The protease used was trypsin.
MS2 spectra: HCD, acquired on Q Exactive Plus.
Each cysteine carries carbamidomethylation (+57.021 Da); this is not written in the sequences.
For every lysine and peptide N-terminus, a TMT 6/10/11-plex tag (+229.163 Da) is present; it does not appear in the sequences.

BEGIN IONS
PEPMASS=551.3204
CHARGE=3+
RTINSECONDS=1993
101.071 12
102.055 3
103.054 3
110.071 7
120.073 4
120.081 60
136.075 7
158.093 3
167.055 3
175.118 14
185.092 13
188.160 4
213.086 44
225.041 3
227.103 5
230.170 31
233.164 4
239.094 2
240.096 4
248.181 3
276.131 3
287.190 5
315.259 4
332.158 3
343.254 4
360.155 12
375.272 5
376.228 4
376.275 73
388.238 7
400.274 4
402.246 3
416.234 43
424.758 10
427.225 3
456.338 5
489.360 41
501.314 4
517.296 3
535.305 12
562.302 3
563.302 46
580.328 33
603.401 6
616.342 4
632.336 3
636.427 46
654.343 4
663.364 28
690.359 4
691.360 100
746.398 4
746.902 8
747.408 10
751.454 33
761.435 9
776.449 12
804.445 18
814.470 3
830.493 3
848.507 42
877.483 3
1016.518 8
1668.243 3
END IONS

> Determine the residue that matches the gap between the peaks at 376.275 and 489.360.
Taking the difference yields 113.085, in agreement with leucine or isoleucine (L/I), residue mass 113.084.

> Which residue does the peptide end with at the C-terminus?
Lysine [K].

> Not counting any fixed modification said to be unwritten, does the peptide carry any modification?
No, none.

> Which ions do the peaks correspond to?
imm(Q) = 101.071, imm(E) = 102.055, imm(F) = 120.081, internal-PD-CO = 185.092, internal-PD = 213.086, tag ion = 230.170, internal-FQ = 276.131, b1 = 287.190, internal-PDF = 360.155, y4(2+) = 376.228, y1 = 376.275, a2 = 388.238, b2 = 416.234, y5(2+) = 424.758, y2 = 489.360, a3 = 535.305, b3 = 563.302, y3 = 636.427, a4 = 663.364, b4 = 691.360, y4 = 751.454, a5 = 776.449, b5 = 804.445, y5-H2O = 830.493, y5 = 848.507, b7 = 1016.518

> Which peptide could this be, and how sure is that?
GEFQLPDFLK
Match confidence: 0.99
Other candidates: nothing close

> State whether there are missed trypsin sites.
None were missed.

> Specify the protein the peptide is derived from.
Protein-tyrosine sulfotransferase (TPST1, A0A8V1ALL4), residues 421 to 430.

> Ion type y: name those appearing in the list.
y1, y2, y3, y4 and y5.

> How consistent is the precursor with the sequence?
The deviation from the calculated m/z of 551.3202 is +0.4 ppm.